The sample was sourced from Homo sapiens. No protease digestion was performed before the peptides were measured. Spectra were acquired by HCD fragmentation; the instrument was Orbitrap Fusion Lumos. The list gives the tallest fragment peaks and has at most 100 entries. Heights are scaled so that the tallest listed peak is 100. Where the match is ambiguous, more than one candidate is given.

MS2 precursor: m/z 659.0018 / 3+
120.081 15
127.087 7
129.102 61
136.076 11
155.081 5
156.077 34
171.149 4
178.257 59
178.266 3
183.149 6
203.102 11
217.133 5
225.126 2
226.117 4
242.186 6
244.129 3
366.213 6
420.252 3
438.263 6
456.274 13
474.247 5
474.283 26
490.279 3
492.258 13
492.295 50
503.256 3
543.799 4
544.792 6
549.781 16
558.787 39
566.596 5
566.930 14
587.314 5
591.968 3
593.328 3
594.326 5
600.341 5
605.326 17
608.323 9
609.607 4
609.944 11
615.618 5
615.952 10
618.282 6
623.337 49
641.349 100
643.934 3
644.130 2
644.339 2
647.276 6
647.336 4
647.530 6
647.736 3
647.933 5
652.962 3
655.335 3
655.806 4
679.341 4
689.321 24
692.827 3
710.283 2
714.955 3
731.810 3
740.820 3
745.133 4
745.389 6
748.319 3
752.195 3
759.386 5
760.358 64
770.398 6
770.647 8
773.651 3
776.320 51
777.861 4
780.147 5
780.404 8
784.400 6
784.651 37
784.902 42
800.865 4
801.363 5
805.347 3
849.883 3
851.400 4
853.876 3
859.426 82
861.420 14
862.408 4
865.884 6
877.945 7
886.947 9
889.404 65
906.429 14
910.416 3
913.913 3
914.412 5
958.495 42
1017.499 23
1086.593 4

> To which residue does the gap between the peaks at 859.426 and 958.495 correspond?
Spacing 99.069 -> valine (V), residue mass 99.068.

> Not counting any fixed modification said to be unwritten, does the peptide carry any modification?
Yes. Mods: cyclisation to pyroglutamate on the N-terminus.

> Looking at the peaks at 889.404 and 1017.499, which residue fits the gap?
With a residue mass of 128.095, lysine (K) matches the gap of 128.095.

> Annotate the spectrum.
203.10: y2, 503.26: y5, 618.28: y6, 689.32: y7, 760.36: y8, 859.43: y9, 958.50: y10, 1086.59: y11, 543.80: y11 2+, 600.34: y12 2+, 647.28: b5, 776.32: b6, 889.40: b7, 1017.50: b8, 558.79: b9 2+, 608.32: b10 2+, 886.95: b16 2+, 549.78: b9-H2O 2+, 877.95: b16-H2O 2+, 136.08: immonium Y

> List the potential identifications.
1) [Gln->pyro-Glu]-QRESYELKVVAADRGSPS [0.99]

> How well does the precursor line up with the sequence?
The computed m/z is 659.0008; the error is therefore +1.5 ppm.

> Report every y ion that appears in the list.
y2, y5, y6, y7, y8, y9, y10, y11 and y12.

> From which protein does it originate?
Protocadherin-1 (PCDH1, Q08174), residues 574 to 591.

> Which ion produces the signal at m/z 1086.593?
You are looking at y11 at m/z 1086.593, which corresponds to the last 11 residues (KVVAADRGSPS), charge 1+.